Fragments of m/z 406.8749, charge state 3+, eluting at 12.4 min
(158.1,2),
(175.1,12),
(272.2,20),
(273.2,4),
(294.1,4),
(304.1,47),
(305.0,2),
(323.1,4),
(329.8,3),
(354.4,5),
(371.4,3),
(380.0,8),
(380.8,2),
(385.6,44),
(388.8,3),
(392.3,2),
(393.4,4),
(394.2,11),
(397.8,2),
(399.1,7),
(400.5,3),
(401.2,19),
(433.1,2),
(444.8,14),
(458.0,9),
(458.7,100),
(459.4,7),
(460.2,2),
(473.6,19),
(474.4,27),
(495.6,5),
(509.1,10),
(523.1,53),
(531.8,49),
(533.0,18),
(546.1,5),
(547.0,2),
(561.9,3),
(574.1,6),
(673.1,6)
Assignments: 175.1 [y1+ +R]; 399.1 [y3+ +HS]; 546.1 [y4+ +M(ox)]; 323.1 [y5++ +V]; 444.8 [y7++ +EN]; 523.1 [b7++]; 158.1 [y1-NH3+]; 547.0 [y4+ isotope]
First choice: (tmt)-TENVM(ox)HSR 99%
Modifications: a TMT 6/10/11-plex tag on the N-terminus and oxidation on M5
Elemental formula: C46[13C]4H84N15[15N]O17S
Matched intensity: 18%
Organism: Mus musculus
Order taken from the database: E2-N3, H6-S7

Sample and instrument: Origin (species): Mus musculus. Protease: trypsin. Note that fragmentation was by CID. The fragment scans are low resolution (about ±0.5 m/z).